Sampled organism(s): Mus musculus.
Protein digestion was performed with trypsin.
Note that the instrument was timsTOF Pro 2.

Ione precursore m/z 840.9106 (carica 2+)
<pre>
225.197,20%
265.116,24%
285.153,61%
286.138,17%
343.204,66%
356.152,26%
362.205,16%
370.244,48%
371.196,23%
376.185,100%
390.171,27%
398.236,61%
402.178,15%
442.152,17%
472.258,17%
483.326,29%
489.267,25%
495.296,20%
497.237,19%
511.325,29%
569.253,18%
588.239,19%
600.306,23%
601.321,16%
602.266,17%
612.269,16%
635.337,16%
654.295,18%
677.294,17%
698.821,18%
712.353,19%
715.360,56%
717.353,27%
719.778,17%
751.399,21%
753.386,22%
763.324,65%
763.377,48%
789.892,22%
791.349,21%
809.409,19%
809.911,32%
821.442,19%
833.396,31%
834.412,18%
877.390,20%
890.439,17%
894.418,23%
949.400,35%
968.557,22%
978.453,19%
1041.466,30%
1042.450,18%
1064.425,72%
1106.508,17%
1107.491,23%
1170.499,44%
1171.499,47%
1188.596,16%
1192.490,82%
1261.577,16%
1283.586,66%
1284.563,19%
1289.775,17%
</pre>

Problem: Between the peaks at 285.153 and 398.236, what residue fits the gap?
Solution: That is a gap of 113.083, so it matches leucine or isoleucine (L/I) (residue mass 113.084).

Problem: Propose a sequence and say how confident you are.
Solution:
  LGNLLEM(+15.99)MYQEPAR	0.95

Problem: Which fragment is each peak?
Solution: 285.153 -> b3, 343.204 -> y3, 370.244 -> a4, 390.171 -> int LEM(+15.99), 398.236 -> b4, 442.152 -> int M(+15.99)MY, 472.258 -> y4, 511.325 -> b5, 600.306 -> y5, 698.821 -> y11²⁺, 763.377 -> y6, 877.390 -> y7-NH3, 894.418 -> y7, 1041.466 -> y8, 1170.499 -> y9, 1171.499 -> y9 isotope, 1283.586 -> y10
Apparently also in the isolation window: IFDLQDWSQEDER [z=2] - 376.185 -> b3, 763.324 -> y6, 949.400 -> y7, 1064.425 -> y8, 1192.490 -> y9